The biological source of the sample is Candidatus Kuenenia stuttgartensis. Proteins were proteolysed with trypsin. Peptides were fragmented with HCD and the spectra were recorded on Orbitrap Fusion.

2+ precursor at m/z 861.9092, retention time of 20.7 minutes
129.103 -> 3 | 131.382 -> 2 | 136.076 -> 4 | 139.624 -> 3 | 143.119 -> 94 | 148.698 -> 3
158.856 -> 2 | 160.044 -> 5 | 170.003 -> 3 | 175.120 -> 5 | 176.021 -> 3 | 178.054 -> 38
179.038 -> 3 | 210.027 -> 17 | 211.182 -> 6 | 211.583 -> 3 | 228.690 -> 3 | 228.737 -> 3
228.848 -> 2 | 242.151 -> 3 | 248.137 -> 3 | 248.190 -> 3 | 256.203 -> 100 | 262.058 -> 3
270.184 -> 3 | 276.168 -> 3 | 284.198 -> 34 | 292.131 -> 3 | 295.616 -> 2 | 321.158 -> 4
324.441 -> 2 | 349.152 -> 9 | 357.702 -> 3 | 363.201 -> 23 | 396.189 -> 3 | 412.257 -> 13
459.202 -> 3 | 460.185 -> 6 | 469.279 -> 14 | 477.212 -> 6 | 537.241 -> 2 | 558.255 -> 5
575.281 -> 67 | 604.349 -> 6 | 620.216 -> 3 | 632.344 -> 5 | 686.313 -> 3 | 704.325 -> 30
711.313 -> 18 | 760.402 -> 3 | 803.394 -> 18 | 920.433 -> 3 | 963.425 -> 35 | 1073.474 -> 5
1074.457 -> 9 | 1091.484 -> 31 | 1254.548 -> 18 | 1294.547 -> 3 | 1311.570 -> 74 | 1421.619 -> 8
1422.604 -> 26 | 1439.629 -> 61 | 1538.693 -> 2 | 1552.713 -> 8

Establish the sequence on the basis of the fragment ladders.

Precursor at m/z 861.9092 and 2+, hence neutral mass 1721.804 Da.

y series, read from the C-terminus, starting from water plus a proton (19.018):
y1 175.120: +156.102 = R
y2 276.168: +101.048 = T
y3 363.201: +87.033 = S
y5 575.281: +212.080 = a gap (could be D + P, in either order)
y6 704.325: +129.044 = E
y7 803.394: +99.069 = V
y8 963.425: +160.031 = C(+57.02)
y9 1091.484: +128.059 = Q
y10 1254.548: +163.064 = Y
y11 1311.570: +57.022 = G
y12 1439.629: +128.059 = Q
y13 1552.713: +113.084 = L/I
Beyond the last y ion, up to the whole peptide (MH+): 170.10 = L/I with the terminal +57.02

b fragments, read from the N-terminus, starting with one proton (1.007):
b ion 284.198: +283.191 = a gap of unknown composition
b ion 412.257: +128.059 = Q
b ion 469.279: +57.022 = G
b ion 632.344: +163.065 = Y
b ion 760.402: +128.058 = Q
b ion 920.433: +160.031 = C(+57.02)

Putting the steps together: (+57.02)-LLQGYQC(+57.02)VE<gap 212.080>STR. This is not a full sequence. L is written for L/I.

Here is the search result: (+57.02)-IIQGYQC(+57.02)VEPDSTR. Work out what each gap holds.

The gap of 212.080 is PD, calculated 212.080.
The whole peptide comes to 1721.804 Da, against 1721.804 measured.

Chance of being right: 85%
Explained peaks: 175.120 y1 +R; 276.168 y2 +T; 363.201 y3 +S; 575.281 y5 +PD; 704.325 y6 +E; 803.394 y7 +V; 963.425 y8 +C(+57.02); 1091.484 y9 +Q; 1254.548 y10 +Y; 1311.570 y11 +G; 1439.629 y12 +Q; 1552.713 y13 +I; 284.198 b2 +(+57.02)-II; 412.257 b3 +Q; 469.279 b4 +G; 632.344 b5 +Y; 760.402 b6 +Q; 920.433 b7 +C(+57.02); 558.255 y5-NH3; 686.313 y6-H2O; 1073.474 y9-H2O; 1074.457 y9-NH3; 537.241 y9-H2O 2+; 1294.547 y11-NH3; 1421.619 y12-H2O; 1422.604 y12-NH3; 711.313 y12-H2O 2+; 143.119 a1; 256.203 a2; 604.349 a5; 242.151 internal IQ; 292.131 internal YQ; 349.152 internal QGY; 477.212 internal QGYQ; 136.076 immonium Y